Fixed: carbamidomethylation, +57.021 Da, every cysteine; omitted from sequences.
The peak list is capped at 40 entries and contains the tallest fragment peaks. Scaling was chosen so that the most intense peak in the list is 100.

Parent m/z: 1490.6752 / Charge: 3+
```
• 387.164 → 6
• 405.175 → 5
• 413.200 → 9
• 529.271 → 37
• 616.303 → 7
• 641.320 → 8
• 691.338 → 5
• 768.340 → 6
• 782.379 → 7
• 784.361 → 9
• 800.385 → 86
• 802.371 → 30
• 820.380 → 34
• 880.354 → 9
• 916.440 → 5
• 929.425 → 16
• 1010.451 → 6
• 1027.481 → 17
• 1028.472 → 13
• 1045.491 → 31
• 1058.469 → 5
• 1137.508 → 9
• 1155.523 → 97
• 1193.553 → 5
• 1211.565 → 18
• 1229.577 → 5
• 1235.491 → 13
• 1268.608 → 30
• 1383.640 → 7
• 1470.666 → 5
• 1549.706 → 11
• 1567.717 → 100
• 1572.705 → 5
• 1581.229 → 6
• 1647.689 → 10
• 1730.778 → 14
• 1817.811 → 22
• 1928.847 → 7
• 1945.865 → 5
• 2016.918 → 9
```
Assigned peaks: 529.271 y4; 616.303 y5 +S; 800.385 y7 +PS; 929.425 y8 +E; 1058.469 y9 +E; 1155.523 y10 +P; 1268.608 y11 +L; 1383.640 y12 +D; 1470.666 y13 +S; 1567.717 y14 +P; 784.361 y14^2; 1730.778 y15 +Y; 1817.811 y16 +S; 1945.865 y17 +Q; 2016.918 y18 +A; 405.175 b3 +EFQ; 691.338 b6 +TGK; 820.380 b7 +E; 1045.491 b9 +PQ; 1229.577 b11 +PS; 782.379 y7-18; 1137.508 y10-18; 1549.706 y14-18; 1928.847 y17-17; 387.164 b3-18; 802.371 b7-18; 1027.481 b9-18; 1028.472 b9-17; 1211.565 b11-18; 413.200 int(PSDL)
Candidates: {"EFQTGKEPQPSPPAQETGYS[+79.9663]TLAQSYPSDLPEEPSSPQER": 0.35, "EFQTGKEPQPS[+79.9663]PPAQETGYSTLAQSYPSDLPEEPSSPQER": 0.30, "EFQTGKEPQPSPPAQET[+79.9663]GYSTLAQSYPSDLPEEPSSPQER": 0.20, "EFQTGKEPQPSPPAQETGYST[+79.9663]LAQSYPSDLPEEPSSPQER": 0.10}

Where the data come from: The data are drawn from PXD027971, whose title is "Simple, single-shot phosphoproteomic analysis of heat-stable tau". Species in the dataset: Macaca mulatta and Rattus norvegicus. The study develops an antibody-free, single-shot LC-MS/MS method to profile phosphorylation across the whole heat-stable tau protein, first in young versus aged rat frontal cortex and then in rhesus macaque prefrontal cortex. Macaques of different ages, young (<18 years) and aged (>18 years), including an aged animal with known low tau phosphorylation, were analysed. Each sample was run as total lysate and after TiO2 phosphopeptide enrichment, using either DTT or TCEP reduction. Sample conditions: material: dorsolateral prefrontal cortex; time: 7 years of age; age group: young; extract: heat-stable fraction, TiO2 phosphopeptide enrichment. The protease here was trypsin. The peptides were measured on Q Exactive.